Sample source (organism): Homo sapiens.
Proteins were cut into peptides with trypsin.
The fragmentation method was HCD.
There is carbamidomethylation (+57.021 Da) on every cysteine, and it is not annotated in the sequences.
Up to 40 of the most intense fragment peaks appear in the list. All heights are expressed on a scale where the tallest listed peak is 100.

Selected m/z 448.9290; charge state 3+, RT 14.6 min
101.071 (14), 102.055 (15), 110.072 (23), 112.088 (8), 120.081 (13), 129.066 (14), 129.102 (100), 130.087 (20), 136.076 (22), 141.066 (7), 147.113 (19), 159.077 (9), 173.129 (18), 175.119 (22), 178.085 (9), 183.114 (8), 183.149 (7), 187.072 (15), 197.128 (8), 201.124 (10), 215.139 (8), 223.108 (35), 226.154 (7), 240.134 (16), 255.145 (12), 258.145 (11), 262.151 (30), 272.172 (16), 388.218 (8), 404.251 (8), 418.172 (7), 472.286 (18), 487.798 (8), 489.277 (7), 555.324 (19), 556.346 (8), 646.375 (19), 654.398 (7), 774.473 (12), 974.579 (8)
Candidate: AGELSLKLEKEK
Estimated confidence: 0.99
Modifications: none; Chemical formula: C59H105N15O20; Monoisotopic mass: 1343.7660 Da; Share of listed intensity explained: 38%; Cleavages seen: 6 of 11; Protein: CTTNBP2 N-terminal-like protein (CTTNBP2NL, Q9P2B4); Protein's organism: Homo sapiens; Measured neutral mass: 1343.765 Da; Residues whose order the peaks leave open: A1-G2, E3-L4, S5-L6, L8-E9, K10-E11
Ion assignments:
  147.11 y1
  404.25 y3
  646.38 y5
  774.47 y6
  487.80 y8++
  129.07 b2
  129.10 y1-H2O
  130.09 y1-NH3
  258.15 y2-H2O
  101.07 a2
  102.06 imm. E